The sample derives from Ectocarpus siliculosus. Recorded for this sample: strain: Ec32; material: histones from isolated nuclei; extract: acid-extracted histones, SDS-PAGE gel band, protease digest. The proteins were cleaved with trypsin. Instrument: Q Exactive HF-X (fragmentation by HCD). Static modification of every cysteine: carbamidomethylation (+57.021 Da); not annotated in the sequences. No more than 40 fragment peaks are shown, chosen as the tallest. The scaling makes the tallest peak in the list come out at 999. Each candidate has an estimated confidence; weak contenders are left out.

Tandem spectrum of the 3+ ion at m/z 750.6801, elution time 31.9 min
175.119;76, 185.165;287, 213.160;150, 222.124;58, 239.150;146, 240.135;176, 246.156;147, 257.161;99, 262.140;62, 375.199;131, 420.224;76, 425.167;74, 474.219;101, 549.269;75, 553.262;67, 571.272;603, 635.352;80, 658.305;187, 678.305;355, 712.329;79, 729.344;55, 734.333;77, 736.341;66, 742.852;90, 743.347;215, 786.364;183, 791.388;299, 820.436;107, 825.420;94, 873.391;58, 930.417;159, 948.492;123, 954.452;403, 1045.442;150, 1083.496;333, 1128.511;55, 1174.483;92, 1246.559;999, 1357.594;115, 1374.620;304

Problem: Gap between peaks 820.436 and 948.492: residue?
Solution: The separation is 128.056, consistent with glutamine (Q) at residue mass 128.059.

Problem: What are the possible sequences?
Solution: LVADHVGQQQEDGSGASPPDDK
Conf.: 0.99

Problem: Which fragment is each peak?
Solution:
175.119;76 n/a, 185.165;287 a2, 213.160;150 b2, 222.124;58 n/a, 239.150;146 n/a, 240.135;176 n/a, 246.156;147 n/a, 257.161;99 n/a, 262.140;62 y2, 375.199;131 n/a, 420.224;76 n/a, 425.167;74 internal PPDD, 474.219;101 y4, 549.269;75 n/a, 553.262;67 y5-H2O, 571.272;603 y5, 635.352;80 b6, 658.305;187 y6, 678.305;355 n/a, 712.329;79 n/a, 729.344;55 y7, 734.333;77 n/a, 736.341;66 n/a, 742.852;90 n/a, 743.347;215 n/a, 786.364;183 y8, 791.388;299 n/a, 820.436;107 b8, 825.420;94 n/a, 873.391;58 y9, 930.417;159 y10, 948.492;123 b9, 954.452;403 n/a, 1045.442;150 y11, 1083.496;333 n/a, 1128.511;55 n/a, 1174.483;92 y12, 1246.559;999 n/a, 1357.594;115 n/a, 1374.620;304 n/a

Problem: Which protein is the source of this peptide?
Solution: Thioredoxin domain-containing protein (Esi_0086_0078, D7G810), residues 143 to 164.

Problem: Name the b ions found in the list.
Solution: b2, b6, b8 and b9.

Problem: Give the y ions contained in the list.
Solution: y2, y4, y5, y6, y7, y8, y9, y10, y11 and y12.

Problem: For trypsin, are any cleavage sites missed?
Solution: Zero.